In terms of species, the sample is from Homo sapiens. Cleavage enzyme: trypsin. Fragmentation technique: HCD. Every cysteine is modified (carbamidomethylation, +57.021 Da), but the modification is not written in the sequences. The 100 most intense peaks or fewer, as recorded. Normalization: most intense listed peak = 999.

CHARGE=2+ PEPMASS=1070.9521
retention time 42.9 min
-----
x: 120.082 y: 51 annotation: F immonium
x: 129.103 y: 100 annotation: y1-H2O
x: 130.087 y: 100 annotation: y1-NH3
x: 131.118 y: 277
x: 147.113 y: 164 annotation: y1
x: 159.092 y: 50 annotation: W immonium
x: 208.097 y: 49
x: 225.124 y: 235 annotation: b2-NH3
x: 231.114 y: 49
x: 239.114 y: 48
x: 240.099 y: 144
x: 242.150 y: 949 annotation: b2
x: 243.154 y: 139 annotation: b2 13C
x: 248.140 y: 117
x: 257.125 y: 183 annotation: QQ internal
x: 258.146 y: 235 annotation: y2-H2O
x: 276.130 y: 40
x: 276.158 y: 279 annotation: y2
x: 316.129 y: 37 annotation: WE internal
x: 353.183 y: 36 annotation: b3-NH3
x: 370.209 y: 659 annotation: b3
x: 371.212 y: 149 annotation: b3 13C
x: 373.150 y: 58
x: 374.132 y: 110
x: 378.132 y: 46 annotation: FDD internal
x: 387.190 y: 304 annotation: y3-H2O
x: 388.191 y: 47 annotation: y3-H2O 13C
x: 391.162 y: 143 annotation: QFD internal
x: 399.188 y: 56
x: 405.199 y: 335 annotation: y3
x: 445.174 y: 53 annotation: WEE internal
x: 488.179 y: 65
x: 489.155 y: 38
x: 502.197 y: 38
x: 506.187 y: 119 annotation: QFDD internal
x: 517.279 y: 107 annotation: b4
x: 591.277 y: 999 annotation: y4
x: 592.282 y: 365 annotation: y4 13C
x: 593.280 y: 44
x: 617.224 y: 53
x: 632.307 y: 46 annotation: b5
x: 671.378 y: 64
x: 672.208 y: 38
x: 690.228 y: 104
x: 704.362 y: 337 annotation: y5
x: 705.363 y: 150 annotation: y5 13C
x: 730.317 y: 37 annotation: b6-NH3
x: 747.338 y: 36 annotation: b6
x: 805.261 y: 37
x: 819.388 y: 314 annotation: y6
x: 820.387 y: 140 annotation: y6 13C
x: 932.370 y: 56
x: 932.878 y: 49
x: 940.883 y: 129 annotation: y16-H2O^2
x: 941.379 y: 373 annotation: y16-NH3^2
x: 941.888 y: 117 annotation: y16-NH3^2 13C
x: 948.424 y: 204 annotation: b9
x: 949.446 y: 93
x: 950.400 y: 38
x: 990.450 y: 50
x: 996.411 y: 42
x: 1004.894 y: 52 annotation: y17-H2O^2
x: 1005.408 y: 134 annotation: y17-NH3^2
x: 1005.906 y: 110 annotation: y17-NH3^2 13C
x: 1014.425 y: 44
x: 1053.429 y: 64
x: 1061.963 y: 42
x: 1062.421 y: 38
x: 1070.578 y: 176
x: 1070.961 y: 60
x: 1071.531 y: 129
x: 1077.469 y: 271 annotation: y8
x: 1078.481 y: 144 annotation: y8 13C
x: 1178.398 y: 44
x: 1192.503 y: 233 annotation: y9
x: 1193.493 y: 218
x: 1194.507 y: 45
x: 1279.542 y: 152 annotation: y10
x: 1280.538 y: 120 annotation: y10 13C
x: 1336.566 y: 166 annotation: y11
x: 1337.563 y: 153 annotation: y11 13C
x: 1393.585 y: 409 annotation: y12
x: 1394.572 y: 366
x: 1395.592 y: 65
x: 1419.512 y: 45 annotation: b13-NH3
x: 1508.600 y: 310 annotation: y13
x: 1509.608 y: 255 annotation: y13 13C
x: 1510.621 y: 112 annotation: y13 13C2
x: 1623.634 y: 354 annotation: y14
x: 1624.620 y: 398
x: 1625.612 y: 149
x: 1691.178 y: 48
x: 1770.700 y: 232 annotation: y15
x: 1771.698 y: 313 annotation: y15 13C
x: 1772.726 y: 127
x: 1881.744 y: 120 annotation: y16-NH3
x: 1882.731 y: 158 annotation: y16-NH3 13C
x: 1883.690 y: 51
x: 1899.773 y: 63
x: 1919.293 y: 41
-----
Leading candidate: IQQFDDGGSDEEDIWEEK isolated at M+1 - high
PTMs: none
Theoretical neutral mass: 2138.8916 Da
Protein's organism: Homo sapiens